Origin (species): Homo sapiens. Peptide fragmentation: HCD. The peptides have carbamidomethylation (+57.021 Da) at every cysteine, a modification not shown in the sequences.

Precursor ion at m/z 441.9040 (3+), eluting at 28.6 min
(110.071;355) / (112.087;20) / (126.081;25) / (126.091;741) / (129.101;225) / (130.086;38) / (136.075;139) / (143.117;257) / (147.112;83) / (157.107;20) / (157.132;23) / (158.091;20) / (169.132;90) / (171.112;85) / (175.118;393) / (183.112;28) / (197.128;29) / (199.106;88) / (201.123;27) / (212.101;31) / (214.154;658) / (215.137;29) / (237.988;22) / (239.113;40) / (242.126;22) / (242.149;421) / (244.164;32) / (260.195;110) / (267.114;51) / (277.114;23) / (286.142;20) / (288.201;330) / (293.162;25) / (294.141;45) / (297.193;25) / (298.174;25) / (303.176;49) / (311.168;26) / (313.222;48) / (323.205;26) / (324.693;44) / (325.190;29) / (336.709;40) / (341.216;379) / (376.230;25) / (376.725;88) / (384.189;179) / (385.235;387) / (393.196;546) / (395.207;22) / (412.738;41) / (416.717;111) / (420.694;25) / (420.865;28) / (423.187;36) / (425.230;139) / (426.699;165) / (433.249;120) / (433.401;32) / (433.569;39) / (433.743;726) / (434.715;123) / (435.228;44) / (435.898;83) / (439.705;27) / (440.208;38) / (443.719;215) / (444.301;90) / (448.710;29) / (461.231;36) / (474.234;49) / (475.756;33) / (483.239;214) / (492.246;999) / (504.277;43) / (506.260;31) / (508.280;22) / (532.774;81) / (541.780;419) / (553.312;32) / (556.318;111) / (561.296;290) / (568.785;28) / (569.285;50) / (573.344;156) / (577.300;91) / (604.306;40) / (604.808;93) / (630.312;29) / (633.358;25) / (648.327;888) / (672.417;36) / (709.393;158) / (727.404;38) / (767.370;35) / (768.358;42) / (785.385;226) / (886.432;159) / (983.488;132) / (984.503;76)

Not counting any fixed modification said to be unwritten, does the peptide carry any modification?
Yes (acetylation on the N-terminus).

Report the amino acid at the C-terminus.
R, that is, arginine.

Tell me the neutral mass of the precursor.
It is 1322.690 Da, since (m/z − 1.00728) × 3 gives that value.

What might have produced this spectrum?
1) [Acetyl]-KAVPTHSGSELR (confidence 0.98)

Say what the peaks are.
492.25	y9^2
648.33	y6
214.15	a2
393.20	y7^2
242.15	b2
541.78	y10^2
175.12	y1
341.22	b3
110.07	immonium H
288.20	y2
561.30	y5
143.12	a1
785.39	y7
443.72	y8^2
483.24	y9-H2O^2
384.19	y7-H2O^2
886.43	y8
983.49	y9
434.72	y8-H2O^2
577.30	y11^2
169.13	int VP-CO
199.11	int PT
171.11	b1
435.90	prec-H2O^3
532.77	y10-H2O^2
313.22	a3
504.28	y4
768.36	y7-NH3
239.11	int TH
767.37	y7-H2O
197.13	int VP
630.31	y6-H2O
568.79	y11-NH3^2
323.21	b3-H2O
298.17	int VPT
157.11	y1-H2O
112.09	immonium R-NH3
158.09	y1-NH3

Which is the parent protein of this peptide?
Nuclear receptor subfamily 2 group E member 1 (NR2E1, Q9Y466), residues 295 to 306.

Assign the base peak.
The peak at m/z 492.246 is y9^2: the last 9 residues (PTHSGSELR), charge 2+.

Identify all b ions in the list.
b1, b2 and b3.

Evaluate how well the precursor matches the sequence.
Computed m/z 441.9054, giving -3.1 ppm error.